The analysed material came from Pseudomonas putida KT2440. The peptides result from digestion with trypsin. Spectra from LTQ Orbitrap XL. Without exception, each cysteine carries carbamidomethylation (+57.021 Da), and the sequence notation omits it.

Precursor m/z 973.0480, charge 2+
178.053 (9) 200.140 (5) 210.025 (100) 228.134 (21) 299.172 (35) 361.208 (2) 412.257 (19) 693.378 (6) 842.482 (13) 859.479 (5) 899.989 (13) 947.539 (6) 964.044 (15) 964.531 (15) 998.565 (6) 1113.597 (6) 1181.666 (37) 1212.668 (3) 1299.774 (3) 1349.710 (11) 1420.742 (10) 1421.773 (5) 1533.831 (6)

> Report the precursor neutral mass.
M = (m/z − 1.00728) × 2 = 1944.081 Da.

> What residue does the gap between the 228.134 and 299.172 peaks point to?
Here the gap is 71.038, a match for alanine (A) with its residue mass of 71.037.

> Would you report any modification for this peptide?
No modifications to list.

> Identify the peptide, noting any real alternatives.
1) NIAIIAHVDHGKTTLVDK (99%)

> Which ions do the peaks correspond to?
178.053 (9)[n/a] 200.140 (5)[a2] 210.025 (100)[n/a] 228.134 (21)[b2] 299.172 (35)[b3] 361.208 (2)[y3] 412.257 (19)[b4] 693.378 (6)[n/a] 842.482 (13)[b16++] 859.479 (5)[y16++] 899.989 (13)[b17++] 947.539 (6)[b9] 964.044 (15)[prec-H2O++] 964.531 (15)[prec-NH3++] 998.565 (6)[y9] 1113.597 (6)[y10] 1181.666 (37)[n/a] 1212.668 (3)[y11] 1299.774 (3)[n/a] 1349.710 (11)[y12] 1420.742 (10)[y13] 1421.773 (5)[n/a] 1533.831 (6)[y14]

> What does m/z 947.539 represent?
The annotation at m/z 947.539 is b9, which stands for the first 9 residues (NIAIIAHVD), charge 1+.